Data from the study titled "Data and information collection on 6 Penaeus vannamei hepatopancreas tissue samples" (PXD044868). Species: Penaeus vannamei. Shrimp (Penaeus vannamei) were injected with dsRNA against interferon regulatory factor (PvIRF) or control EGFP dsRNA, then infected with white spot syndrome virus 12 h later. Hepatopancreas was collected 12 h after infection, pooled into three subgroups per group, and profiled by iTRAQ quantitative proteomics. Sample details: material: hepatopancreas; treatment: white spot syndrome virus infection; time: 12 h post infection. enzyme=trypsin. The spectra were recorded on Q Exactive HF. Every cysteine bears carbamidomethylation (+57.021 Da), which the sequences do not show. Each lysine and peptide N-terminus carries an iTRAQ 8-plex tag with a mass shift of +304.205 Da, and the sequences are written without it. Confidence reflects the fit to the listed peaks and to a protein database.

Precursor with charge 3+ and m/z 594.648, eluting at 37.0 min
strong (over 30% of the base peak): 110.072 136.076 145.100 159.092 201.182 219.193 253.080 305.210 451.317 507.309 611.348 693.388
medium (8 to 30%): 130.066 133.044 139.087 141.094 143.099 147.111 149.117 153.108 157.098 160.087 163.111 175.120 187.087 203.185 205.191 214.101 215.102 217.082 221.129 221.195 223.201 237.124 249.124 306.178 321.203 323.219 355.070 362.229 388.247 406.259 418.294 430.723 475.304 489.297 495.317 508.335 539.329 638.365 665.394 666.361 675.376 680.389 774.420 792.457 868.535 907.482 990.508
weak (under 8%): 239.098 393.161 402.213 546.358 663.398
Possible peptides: {"TTWVDTYCK": "99%"}
Modified residues: only the fixed ones | Elemental formula: C66[13C]14H124N18[15N]2O23S | Explained intensity: 40% | Bond coverage: 8 of 8 | Neutral mass: 1780.922 Da
Annotation: 451.317 is y1 | 611.348 is y2 | 306.178 is y2²⁺ | 774.420 is y3 | 406.259 is b1 | 507.309 is b2 | 693.388 is b3 | 792.457 is b4 | 907.482 is b5 | 489.297 is b2-H2O | 675.376 is b3-H2O | 990.508 is b6-H2O | 665.394 is a3 | 133.044 is Imm-C(cam) | 136.076 is Imm-Y | 159.092 is Imm-W